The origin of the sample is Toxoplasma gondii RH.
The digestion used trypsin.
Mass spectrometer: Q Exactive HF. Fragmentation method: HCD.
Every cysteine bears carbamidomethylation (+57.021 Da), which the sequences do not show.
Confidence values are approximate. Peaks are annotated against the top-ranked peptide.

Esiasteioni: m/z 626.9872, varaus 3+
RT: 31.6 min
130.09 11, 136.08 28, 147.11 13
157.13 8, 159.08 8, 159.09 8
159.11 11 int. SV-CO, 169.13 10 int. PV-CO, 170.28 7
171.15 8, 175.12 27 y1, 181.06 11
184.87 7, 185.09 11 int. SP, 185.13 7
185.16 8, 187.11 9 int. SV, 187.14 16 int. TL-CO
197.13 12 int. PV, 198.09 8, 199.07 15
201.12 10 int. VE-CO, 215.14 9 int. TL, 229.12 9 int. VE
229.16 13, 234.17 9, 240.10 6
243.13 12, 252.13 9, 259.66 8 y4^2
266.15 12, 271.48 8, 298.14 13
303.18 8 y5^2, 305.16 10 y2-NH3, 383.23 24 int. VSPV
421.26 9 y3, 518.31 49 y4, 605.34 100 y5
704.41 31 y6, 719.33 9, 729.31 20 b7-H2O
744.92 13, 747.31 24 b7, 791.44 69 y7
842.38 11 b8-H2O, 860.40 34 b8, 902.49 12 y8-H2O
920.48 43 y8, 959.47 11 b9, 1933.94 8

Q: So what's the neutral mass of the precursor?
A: 1877.940 Da; that is (m/z − 1.00728) times 3.

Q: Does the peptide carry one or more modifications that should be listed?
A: The answer is no.

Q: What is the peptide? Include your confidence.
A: DSEKGETLVESVSPVFR
Match probability: 99%

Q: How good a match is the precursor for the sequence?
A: From the calculated m/z, 626.9863, an error of +1.4 ppm follows.